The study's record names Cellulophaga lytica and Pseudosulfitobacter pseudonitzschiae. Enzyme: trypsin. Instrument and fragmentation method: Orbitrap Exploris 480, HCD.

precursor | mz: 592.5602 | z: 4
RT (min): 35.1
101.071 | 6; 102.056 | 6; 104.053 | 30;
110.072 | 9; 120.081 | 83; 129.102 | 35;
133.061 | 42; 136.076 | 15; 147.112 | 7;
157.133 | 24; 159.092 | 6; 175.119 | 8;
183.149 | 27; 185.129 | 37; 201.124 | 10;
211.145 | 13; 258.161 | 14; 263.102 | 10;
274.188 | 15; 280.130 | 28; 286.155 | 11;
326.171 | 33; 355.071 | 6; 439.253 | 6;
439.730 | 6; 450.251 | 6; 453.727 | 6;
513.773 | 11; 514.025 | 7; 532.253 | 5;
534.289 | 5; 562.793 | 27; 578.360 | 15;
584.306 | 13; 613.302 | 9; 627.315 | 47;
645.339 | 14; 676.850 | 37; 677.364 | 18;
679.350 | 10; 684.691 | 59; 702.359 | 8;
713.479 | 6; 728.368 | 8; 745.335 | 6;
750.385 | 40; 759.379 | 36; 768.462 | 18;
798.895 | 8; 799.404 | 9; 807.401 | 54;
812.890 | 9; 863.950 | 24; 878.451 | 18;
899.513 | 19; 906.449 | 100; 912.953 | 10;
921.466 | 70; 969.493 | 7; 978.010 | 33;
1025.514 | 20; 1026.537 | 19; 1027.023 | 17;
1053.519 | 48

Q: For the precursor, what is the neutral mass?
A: Using (m/z − 1.00728) × 4, the mass is 2366.212 Da.

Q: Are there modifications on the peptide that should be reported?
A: Nope.

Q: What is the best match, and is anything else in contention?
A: IAMPLDINFVEGHERIEEVR, 99%

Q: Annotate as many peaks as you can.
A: 120.08 [immonium F]; 921.47 [y15++]; 684.69 [y17+++]; 807.40 [y13++]; 627.32 [y10++]; 750.39 [y12++]; 676.85 [y11++]; 185.13 [b2+]; 326.17 [PLD internal]; 978.01 [y16++]; 104.05 [immonium M]; 183.15 [PL-CO internal]; 562.79 [y9++]; 157.13 [a2+]; 863.95 [y14++]; 1026.54 [y17++]; 274.19 [y2+]; 211.15 [PL internal]; 513.77 [y17++++]; 912.95 [y15-NH3++]; 110.07 [immonium H]; 175.12 [y1+]; 728.37 [y18+++]; 798.90 [y13-NH3++]; 514.03 [y17++++ M+1]; 969.49 [y16-NH3++]; 439.25 [PLDI internal]; 102.06 [immonium E]; 534.29 [y8++]